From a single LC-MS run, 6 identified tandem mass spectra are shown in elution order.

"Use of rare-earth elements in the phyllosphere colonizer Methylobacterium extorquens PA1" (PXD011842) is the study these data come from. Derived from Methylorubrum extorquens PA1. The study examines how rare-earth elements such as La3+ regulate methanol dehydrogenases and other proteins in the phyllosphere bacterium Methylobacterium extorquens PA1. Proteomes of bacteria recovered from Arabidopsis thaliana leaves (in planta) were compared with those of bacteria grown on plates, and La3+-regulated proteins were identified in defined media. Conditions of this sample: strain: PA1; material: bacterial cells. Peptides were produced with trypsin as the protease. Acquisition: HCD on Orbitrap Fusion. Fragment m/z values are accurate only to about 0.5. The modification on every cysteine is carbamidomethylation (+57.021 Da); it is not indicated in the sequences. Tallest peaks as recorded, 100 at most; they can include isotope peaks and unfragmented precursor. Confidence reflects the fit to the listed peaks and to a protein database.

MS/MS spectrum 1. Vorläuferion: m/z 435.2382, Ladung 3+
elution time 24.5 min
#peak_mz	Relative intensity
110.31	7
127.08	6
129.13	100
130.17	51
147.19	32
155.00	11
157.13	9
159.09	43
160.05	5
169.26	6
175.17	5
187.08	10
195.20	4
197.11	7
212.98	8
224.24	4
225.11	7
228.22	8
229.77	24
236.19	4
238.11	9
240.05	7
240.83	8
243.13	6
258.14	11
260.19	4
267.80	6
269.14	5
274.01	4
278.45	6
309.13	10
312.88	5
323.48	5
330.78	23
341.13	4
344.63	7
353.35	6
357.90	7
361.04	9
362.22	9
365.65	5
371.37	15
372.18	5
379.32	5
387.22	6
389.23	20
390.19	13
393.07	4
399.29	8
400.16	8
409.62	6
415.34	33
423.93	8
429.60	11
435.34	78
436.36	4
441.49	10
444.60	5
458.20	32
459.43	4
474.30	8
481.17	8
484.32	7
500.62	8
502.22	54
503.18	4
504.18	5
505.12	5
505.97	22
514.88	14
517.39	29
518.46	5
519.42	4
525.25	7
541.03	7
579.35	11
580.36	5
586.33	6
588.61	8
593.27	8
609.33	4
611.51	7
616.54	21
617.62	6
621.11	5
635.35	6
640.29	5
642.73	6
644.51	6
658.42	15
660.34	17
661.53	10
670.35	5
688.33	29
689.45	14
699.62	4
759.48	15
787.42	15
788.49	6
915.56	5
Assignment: REESWVKLEK
How sure: 99%
Peaks accounted for: a1 or y1-H2O at 129.13, y1 at 147.19, W immonium at 159.09, a2 or y2-H2O at 258.14, b2-NH3 at 269.14, y5^2 at 309.13, y3-H2O at 371.37, y3-H2O isotope at 372.18, a3 at 387.22, y3 at 389.23, b3 at 415.34, parent-H2O^3 at 429.60, b7^2 at 458.20, a4 at 474.30, b4 at 502.22, b4 isotope at 503.18, b8-H2O^2 at 505.97, b8^2 at 514.88, y4 at 517.39, y4 isotope at 518.46, b9^2 at 579.35, y5 at 616.54, y5 isotope at 617.62, b5-H2O at 670.35, b5 at 688.33, b5 isotope at 689.45, b6 at 787.42, b6 isotope at 788.49, b7 at 915.56

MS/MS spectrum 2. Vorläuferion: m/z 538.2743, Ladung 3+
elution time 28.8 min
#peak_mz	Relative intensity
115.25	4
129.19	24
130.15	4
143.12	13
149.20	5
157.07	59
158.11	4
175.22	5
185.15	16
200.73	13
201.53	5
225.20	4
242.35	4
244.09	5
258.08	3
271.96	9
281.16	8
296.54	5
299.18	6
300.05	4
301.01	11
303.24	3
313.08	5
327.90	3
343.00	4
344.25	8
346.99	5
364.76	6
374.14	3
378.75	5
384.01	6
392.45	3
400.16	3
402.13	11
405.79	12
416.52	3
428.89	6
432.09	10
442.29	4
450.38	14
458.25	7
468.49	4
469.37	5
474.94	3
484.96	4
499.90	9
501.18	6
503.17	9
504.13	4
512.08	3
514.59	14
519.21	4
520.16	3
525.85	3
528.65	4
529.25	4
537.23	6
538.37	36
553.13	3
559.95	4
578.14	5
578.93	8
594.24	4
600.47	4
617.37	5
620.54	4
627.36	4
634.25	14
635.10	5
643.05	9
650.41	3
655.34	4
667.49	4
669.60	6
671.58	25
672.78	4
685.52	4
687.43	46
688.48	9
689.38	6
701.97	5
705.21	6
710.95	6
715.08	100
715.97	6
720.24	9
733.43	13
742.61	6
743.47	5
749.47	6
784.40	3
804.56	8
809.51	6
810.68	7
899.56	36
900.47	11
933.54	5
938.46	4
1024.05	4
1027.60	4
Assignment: ALSGEGAKPDPALCAR
How sure: 99%
Peaks accounted for: a2 or y1-H2O at 157.07, y1 at 175.22, b2 at 185.15, b3 at 271.96, y6^2 at 344.25, y8^2 at 450.38, b5 at 458.25, y9^2 or y15^3 at 514.59, y4 at 519.21, y12^2 at 643.05, y13^2 at 671.58, y6 at 687.43, y6 isotope at 688.48, y14^2 at 715.08, b15^2 at 720.24, y8 at 899.56, y8 isotope at 900.47, y9 at 1027.60

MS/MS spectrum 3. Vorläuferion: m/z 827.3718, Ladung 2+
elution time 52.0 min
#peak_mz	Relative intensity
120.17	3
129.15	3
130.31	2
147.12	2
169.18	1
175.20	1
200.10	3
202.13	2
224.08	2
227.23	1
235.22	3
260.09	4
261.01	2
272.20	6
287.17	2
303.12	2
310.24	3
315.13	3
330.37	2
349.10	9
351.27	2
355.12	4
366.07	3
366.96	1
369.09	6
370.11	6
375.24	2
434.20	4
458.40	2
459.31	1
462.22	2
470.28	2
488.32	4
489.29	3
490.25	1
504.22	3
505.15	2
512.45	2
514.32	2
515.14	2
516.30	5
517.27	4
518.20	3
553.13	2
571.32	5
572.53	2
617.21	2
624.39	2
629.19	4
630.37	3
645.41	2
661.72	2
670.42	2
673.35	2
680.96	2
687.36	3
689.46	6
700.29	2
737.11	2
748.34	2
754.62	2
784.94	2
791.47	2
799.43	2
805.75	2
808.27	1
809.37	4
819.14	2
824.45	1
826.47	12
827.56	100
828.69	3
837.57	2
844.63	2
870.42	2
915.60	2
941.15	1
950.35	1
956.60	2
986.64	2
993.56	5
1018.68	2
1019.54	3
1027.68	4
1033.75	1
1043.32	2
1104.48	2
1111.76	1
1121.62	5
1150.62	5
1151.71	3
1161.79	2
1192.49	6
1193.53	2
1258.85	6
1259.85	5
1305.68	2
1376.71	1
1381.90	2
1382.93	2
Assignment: FSNLAQSDRMPEQM
How sure: 99%
Peaks accounted for: b2 at 235.22, y2-H2O at 260.09, b3 at 349.10, b4 at 462.22, y4 at 504.22, b5-NH3 at 516.30, b7 at 748.34, y6 at 791.47, y8 at 993.56, b9 at 1019.54, y9-NH3 at 1104.48, y9 at 1121.62, b10 at 1150.62, b10 isotope at 1151.71, y10 at 1192.49, y10 isotope at 1193.53, y11 at 1305.68, b12 at 1376.71

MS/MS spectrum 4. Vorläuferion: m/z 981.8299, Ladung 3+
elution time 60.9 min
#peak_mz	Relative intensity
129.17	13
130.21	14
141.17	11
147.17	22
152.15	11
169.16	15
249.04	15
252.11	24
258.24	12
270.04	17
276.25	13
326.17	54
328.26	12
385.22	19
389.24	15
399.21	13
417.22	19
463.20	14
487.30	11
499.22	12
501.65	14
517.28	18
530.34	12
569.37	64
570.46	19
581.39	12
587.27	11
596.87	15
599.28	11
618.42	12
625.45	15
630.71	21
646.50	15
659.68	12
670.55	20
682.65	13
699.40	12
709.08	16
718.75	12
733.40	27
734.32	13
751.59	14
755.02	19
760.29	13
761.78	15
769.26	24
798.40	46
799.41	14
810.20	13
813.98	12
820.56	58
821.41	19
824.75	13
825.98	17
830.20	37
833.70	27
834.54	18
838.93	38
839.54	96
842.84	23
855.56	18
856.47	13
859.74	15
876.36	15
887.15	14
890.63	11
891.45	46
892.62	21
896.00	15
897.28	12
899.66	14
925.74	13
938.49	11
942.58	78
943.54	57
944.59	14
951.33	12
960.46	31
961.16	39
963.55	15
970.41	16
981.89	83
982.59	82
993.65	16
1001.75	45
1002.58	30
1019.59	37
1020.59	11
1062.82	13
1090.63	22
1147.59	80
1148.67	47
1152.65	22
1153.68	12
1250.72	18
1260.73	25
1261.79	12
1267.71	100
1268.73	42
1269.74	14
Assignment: RVEAITQGSPLDPATM[+15.9949]IGAQASSEQLEK
How sure: 99%
Peaks accounted for: a1 or y1-H2O at 129.17, y1 at 147.17, y2 at 276.25, b3 at 385.22, y3 at 389.24, y4 at 517.28, b5 at 569.37, b5 isotope at 570.46, y5 at 646.50, y6 at 733.40, y6 isotope at 734.32, y14^2 at 755.02, b7 at 798.40, b7 isotope at 799.41, y7 at 820.56, y7 isotope at 821.41, y16^2 at 838.93, b8 at 855.56, y8 at 891.45, y8 isotope at 892.62, b9 at 942.58, b9 isotope at 943.54, y19^2 at 1001.75, y9 at 1019.59, y9 isotope at 1020.59, b21^2 at 1062.82, y10 at 1090.63, y11 at 1147.59, y11 isotope at 1148.67, b11 at 1152.65, b11 isotope at 1153.68, b12-NH3 at 1250.72, y12 at 1260.73, y12 isotope at 1261.79, b12 at 1267.71, b12 isotope at 1268.73

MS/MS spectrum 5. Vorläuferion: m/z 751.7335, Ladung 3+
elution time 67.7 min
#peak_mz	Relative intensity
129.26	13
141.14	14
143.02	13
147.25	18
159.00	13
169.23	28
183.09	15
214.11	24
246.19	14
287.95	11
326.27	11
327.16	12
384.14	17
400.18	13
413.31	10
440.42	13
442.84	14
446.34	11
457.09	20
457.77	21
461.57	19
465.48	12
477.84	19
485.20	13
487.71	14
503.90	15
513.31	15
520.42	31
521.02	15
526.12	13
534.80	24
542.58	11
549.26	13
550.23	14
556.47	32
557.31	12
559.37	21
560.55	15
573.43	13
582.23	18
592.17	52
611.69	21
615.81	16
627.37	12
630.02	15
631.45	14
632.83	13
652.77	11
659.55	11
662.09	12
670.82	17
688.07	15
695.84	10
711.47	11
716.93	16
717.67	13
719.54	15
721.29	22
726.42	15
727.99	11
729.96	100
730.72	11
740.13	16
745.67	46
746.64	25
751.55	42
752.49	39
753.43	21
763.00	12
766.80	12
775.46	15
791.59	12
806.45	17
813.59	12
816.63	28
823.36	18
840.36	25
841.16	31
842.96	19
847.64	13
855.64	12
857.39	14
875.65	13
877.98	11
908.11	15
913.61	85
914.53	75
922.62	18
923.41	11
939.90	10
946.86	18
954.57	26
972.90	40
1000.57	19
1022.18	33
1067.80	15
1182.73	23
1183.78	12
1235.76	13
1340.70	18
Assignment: AAALLRENDLDASPASVIEAAR
How sure: 99%
Peaks accounted for: b3 at 214.11, y2 at 246.19, b5 at 440.42, y4 at 446.34, b9^2 at 477.84, y5 at 559.37, b11^2 at 592.17, b12^2 at 627.37, b13-H2O^2 at 662.09, b14^2 at 719.54, y8 at 816.63, y9 at 913.61, b9 at 954.57, y10 at 1000.57, b11 at 1182.73, b11 isotope at 1183.78, b12-H2O at 1235.76, b13 at 1340.70

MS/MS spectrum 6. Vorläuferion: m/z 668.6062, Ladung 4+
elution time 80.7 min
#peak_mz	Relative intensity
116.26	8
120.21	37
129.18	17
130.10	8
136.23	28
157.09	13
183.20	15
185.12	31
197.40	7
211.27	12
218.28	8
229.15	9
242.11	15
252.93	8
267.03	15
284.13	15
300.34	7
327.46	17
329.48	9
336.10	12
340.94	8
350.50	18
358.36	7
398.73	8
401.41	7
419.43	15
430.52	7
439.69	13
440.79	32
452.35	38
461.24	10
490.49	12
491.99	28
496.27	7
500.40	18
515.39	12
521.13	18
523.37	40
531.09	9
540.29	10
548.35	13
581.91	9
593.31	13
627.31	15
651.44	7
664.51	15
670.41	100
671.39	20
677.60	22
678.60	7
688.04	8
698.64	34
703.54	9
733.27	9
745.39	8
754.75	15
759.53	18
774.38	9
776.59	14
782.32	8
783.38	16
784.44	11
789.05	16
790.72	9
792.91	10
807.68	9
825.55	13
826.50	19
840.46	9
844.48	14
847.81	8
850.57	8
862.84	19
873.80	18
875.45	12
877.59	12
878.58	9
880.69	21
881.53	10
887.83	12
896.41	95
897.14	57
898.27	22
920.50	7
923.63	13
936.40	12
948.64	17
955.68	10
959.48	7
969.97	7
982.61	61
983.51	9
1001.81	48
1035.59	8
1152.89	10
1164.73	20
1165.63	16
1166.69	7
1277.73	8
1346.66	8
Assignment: LYREDVTASEIKGTLDPLFAAYAK
How sure: 99%
Peaks accounted for: F immonium at 120.21, y1-H2O at 129.18, Y immonium at 136.23, y2 at 218.28, y8^2 at 440.79, y4 at 452.35, y5 at 523.37, parent-H2O^4 at 664.51, b5 at 677.60, b5 isotope at 678.60, b12^2 at 703.54, y14^2 at 754.75, b6-NH3 at 759.53, b6 at 776.59, y7 at 783.38, y16^2 at 862.84, b7 at 877.59, b7 isotope at 878.58, y8 at 880.69, y8 isotope at 881.53, b16^2 at 896.41, a8 at 920.50, b8 or y18^2 at 948.64, b18^2 at 1001.81, b9 at 1035.59, b10 at 1164.73, b10 isotope at 1165.63, b11 at 1277.73